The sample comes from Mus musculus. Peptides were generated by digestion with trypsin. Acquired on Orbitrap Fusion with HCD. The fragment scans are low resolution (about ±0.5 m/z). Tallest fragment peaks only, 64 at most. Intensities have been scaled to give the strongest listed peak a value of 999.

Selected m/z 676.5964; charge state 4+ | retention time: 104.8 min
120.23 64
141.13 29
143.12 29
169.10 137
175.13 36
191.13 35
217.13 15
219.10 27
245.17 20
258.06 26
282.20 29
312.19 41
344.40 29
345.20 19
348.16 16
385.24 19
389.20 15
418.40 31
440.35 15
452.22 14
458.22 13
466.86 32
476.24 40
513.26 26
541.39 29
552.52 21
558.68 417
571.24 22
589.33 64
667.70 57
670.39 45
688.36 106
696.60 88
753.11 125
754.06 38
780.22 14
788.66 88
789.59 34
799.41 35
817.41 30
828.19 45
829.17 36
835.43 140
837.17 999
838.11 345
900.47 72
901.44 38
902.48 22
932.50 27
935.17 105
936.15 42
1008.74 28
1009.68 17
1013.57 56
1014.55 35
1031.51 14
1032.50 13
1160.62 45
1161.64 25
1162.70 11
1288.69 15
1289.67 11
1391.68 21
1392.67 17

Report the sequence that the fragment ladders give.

Neutral mass 2702.356 Da (precursor m/z 676.5964, 4+).

The y series goes from the C-terminus, and its starting value is water plus a proton (19.018):
y1 175.13: +156.11 = R
y2 312.19: +137.06 = H
y4 541.39: +229.20 = a gap, perhaps D + N, or K/Q + T
y6 799.41: +258.02 = perhaps E + E
y7 900.47: +101.06 = T
y9 1160.62: +260.15 = a gap, perhaps E + M, or F + L/I, or L/I + M(+15.99), or P + Y
y10 1288.69: +128.07 = K/Q
y11 1391.68: +102.99 = C
Between the last y ion and the whole peptide (MH+): 1311.68 = a gap of unknown composition

Take a proton (1.007) as the start and read the b series from the N-terminus:
b2 219.10: +218.09 = a gap, perhaps A + F, or A + M(+15.99), or C + D, or M + S
b3 348.16: +129.06 = E
b4 476.24: +128.08 = K/Q
b5 589.33: +113.09 = L/I
b6 688.36: +99.03 = V
b7 835.43: +147.07 = F
b8 932.50: +97.07 = P
b9 1031.51: +99.01 = V

Joining the ladders at b 1031.51 and y 1391.68: 281.18 = a gap of unknown composition

So far the sequence reads {218.09}E(K/Q)LVFPV{281.18}C(K/Q){260.15}T{258.02}{229.20}HR, with masses in place of the unread parts. Any L could be I.

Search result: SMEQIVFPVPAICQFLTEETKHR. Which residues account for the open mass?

- SM: calculated 218.073, observed 218.09
- PAI: calculated 281.174, observed 281.18
- FL: calculated 260.152, observed 260.15
- EE: calculated 258.085, observed 258.02
- TK: calculated 229.143, observed 229.20
Peptide mass: 2702.356 Da (calculated).

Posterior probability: 0.99
Annotation: 120.23 is imm. F | 175.13 is y1 | 191.13 is a2 | 219.10 is b2 | 312.19 is y2 | 348.16 is b3 | 476.24 is b4 | 541.39 is y4 | 558.68 is y14+++ | 571.24 is b5-H2O | 589.33 is b5 | 688.36 is b6 | 696.60 is y11++ | 753.11 is y12++ | 788.66 is y13++ | 799.41 is y6 | 817.41 is b7-H2O | 835.43 is b7 | 837.17 is y14++ | 900.47 is y7 | 901.44 is y7 isotope | 932.50 is b8 | 935.17 is y16++ | 1031.51 is b9 | 1160.62 is y9 | 1161.64 is y9 isotope | 1288.69 is y10 | 1289.67 is y10 isotope | 1391.68 is y11 | 1392.67 is y11 isotope